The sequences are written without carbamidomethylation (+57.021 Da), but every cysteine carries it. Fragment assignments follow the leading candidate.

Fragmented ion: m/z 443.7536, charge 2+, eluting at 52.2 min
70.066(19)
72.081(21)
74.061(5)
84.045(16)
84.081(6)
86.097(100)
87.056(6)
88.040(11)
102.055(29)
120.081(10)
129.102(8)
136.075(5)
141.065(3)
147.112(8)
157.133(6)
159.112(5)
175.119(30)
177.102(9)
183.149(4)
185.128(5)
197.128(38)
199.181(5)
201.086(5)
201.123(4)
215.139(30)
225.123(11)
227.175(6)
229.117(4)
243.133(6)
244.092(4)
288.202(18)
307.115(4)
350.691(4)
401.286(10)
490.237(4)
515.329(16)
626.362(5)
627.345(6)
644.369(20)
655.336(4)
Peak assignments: 84.045 [Imm-E-H2O] | 86.097 [Imm-L/I] | 87.056 [Imm-N] | 102.055 [a1] | 175.119 [y1] | 199.181 [internal LI-CO] | 215.139 [a2] | 225.123 [b2-H2O] | 227.175 [internal LI] | 243.133 [b2] | 244.092 [internal EN] | 288.202 [y2] | 401.286 [y3] | 515.329 [y4] | 626.362 [y5-H2O] | 627.345 [y5-NH3] | 644.369 [y5]
Assignment: ELENLIR [0.99]
Calculated mass: 885.4920 Da
Share of listed intensity explained: 62%
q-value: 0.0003
Measured neutral mass: 885.493 Da
Termini: one end was not made by the enzyme

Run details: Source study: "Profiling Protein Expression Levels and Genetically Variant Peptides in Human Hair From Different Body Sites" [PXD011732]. organism=Homo sapiens. Digest: trypsin. These are HCD spectra acquired on Q Exactive.